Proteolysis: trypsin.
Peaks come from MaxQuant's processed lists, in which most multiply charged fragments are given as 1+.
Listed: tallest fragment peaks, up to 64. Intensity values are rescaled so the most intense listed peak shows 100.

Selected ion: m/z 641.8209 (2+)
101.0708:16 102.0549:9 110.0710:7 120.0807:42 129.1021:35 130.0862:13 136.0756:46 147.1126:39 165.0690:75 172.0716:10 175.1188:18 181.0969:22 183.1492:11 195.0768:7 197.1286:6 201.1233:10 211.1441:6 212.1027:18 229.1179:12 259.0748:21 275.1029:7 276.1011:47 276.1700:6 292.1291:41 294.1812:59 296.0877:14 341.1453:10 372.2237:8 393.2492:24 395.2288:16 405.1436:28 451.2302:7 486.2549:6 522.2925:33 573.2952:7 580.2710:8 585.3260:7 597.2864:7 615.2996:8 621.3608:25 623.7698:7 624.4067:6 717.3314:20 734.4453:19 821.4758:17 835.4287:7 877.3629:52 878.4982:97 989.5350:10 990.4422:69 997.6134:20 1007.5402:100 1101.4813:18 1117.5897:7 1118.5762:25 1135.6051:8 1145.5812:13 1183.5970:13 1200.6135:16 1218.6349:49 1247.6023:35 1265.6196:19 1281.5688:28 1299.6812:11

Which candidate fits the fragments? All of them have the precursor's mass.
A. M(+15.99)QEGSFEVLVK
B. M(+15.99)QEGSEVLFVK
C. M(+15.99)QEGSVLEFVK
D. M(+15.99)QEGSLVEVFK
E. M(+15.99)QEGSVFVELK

Best fit: D

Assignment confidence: 99%
Fragment assignments: {"101.0708": "imm. Q", "102.0549": "imm. E", "120.0807": "imm. F", "129.1021": "y1-H2O", "130.0862": "y1-NH3", "147.1126": "y1", "201.1233": "SL internal", "212.1027": "b2-CH4SO", "229.1179": "VE internal", "259.0748": "b2-NH3", "276.1011": "b2", "276.1700": "y2-H2O", "294.1812": "y2", "341.1453": "b3-CH4SO", "393.2492": "y3", "405.1436": "b3", "522.2925": "y4", "621.3608": "y5", "734.4453": "y6", "821.4758": "y7", "878.4982": "y8", "989.5350": "y9-H2O", "1007.5402": "y9", "1117.5897": "y10-H2O", "1118.5762": "y10-NH3", "1135.6051": "y10"}